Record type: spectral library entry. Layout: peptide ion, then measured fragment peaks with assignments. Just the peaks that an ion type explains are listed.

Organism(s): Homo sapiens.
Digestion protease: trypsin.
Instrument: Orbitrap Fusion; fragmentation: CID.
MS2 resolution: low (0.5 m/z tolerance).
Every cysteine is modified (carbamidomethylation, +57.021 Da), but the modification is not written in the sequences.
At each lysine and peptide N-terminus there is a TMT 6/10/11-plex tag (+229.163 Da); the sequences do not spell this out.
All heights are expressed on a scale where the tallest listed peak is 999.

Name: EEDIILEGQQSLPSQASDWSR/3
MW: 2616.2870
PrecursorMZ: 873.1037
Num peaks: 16
693.0 484 b10(2+)
716.4 147 b4
727.4 403 b11-H2O(2+)
736.5 211 b11(2+) or y13-H2O(2+)
784.0 812 b12-H2O(2+)
841.8 160 b13(2+)
849.5 140 y7
942.5 356 b6
1008.1 292 y18(2+)
1015.4 158 y9-H2O
1033.5 999 y9
1034.5 436 y9+i
1071.6 246 b7
1146.5 164 y10
1256.6 130 b9
1584.9 177 b12
How sure: very high

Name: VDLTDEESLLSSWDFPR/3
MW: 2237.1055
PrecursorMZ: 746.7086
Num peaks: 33
272.1 293 y2
419.3 499 y3
504.2 102 y8(2+)
534.4 260 y4
535.4 104 y4+i
551.0 280 b8-H2O(2+)
607.5 999 b9-H2O(2+)
616.4 360 b9(2+)
673.1 933 b10(2+)
716.5 592 b11(2+)
720.2 422 y5
721.3 135 y5+i
733.6 67 y12(2+)
807.4 305 y6
808.4 76 y6+i
844.0 254 b13-H2O(2+)
853.2 86 b13(2+)
894.4 602 y7
895.4 392 y7+i
901.5 127 b14-H2O(2+)
910.4 229 b14(2+)
975.1 67 b15-H2O(2+)
984.1 399 b15(2+)
1007.5 174 y8
1008.5 125 y8+i
1031.5 159 b7
1032.8 69 b16(2+)
1100.5 167 b8-H2O
1101.7 69 b8-H2O+i
1118.6 140 b8
1231.7 194 b9
1344.8 146 b10
1345.8 86 b10+i
How sure: very high

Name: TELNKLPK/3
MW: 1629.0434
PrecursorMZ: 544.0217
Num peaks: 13
331.2 123 b1
376.2 140 y1
460.3 198 b2
472.3 152 y4(2+)
473.3 999 y2
474.4 123 y2+i
522.8 620 b5(2+)
529.6 544 y5(2+)
538.4 444 prec-H2O(3+)
579.6 730 b6(2+)
586.0 308 y6(2+)
650.5 149 y7(2+)
1157.6 101 b6
How sure: very high

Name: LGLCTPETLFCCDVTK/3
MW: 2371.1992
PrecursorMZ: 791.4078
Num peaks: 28
376.2 485 y1
477.3 897 y2
478.4 227 y2+i
506.4 126 y6(2+)
542.3 109 b8-H2O(2+)
576.4 111 y3
579.8 112 y7(2+)
598.9 253 b9-H2O(2+)
681.4 300 b10(2+)
691.4 201 y4
692.4 60 y4+i
761.6 102 b11(2+)
774.4 414 b5
775.5 74 b5+i
833.4 115 y5-H2O
851.5 203 y5
852.4 124 y5+i
899.0 230 b13(2+)
930.4 74 y13(2+)
948.7 999 b14(2+)
999.2 665 b15(2+)
1011.4 174 y6
1012.6 75 y6+i
1158.6 125 y7
1214.6 270 b9
1215.8 190 b9+i
1361.7 170 b10
1362.8 166 b10+i
How sure: very high